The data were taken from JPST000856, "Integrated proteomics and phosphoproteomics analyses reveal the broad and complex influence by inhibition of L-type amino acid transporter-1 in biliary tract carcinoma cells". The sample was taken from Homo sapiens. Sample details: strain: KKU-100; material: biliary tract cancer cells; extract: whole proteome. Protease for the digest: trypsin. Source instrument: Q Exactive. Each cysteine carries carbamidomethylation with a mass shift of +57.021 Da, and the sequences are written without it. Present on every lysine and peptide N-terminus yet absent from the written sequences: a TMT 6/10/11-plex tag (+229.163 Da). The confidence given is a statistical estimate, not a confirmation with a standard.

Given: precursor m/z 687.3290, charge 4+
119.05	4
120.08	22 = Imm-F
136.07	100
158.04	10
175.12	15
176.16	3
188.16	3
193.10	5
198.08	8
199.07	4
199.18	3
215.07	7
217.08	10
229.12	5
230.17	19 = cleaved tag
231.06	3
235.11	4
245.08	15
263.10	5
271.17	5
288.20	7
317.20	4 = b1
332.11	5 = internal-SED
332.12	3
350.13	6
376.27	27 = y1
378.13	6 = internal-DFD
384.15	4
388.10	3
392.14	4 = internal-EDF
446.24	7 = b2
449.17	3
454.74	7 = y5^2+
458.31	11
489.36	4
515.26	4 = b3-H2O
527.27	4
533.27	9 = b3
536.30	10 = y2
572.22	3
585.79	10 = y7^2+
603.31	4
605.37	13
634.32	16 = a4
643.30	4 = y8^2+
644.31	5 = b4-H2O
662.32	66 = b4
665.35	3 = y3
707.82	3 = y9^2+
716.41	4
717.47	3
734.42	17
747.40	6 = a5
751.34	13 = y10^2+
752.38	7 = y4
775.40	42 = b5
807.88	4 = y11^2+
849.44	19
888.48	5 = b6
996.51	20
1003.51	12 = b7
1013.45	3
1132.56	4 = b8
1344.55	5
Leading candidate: SESELIDELSEDFDRSECK (90%)
PTMs: only the fixed ones | Matched intensity: 48% | Source protein: Calpastatin (CAST, P20810) | Protein's organism: Homo sapiens | Order taken from the database: F13-D14